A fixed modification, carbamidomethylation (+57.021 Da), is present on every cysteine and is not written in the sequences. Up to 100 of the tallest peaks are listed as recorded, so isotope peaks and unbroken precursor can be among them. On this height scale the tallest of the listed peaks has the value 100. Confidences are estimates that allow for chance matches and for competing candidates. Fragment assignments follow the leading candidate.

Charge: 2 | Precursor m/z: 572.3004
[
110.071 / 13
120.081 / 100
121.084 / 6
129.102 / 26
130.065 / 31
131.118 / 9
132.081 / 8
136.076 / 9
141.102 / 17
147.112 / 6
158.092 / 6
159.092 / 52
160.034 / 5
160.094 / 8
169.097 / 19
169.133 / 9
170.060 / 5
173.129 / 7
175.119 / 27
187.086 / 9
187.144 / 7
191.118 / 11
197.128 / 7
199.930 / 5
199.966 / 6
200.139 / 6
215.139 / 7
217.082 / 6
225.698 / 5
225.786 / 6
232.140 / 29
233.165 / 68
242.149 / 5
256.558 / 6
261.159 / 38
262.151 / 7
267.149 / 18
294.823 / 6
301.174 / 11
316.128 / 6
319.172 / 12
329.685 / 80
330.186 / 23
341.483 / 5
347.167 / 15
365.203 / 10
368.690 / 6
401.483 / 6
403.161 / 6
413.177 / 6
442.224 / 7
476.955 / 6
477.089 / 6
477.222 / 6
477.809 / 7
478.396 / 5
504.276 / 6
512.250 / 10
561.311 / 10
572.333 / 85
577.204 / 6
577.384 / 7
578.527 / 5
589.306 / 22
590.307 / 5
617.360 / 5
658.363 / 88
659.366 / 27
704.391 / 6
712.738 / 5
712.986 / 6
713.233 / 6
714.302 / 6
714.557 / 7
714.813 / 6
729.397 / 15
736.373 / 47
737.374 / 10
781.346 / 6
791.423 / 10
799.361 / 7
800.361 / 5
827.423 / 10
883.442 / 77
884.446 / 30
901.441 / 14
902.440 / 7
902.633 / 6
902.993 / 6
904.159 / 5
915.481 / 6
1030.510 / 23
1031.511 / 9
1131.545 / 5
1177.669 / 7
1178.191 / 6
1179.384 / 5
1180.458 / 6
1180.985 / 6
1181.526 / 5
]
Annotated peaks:
120.08: imm F
121.08: imm F 13C
158.09: y1-NH3
175.12: y1
232.14: y2
233.17: a2
261.16: b2
347.17: y3
368.69: y5^2+
442.22: y6^2+
589.31: y4
590.31: y4 13C
736.37: y5
737.37: y5 13C
883.44: y6
884.45: y6 13C
1030.51: y7
1031.51: y7 13C
Interpretation: IFFFK(gg)DGR (prob. 99%)
PTMs: a diglycine remnant of ubiquitin on K5 | Formula: C55H78N14O13 | Calculated mass: 1142.5873 Da | Backbone bonds with an ion: 7 of 7 | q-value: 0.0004 | Protein match: p-loop containing nucleoside triphosphate hydrolase protein (A0A0F7SFD7) | Residues: 1301-1308 | Species: Phaffia rhodozyma | Measured neutral mass: 1142.586 Da | Residues the ladder does not order: none

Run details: Species sampled: Phaffia rhodozyma. Sample details: strain: CBS 6938; material: cells; time: 12 h culture; extract: K-ε-GG ubiquitin remnant peptide enrichment. The protease used was trypsin. Mass spectrometer: Q Exactive HF-X. Fragmentation method: HCD.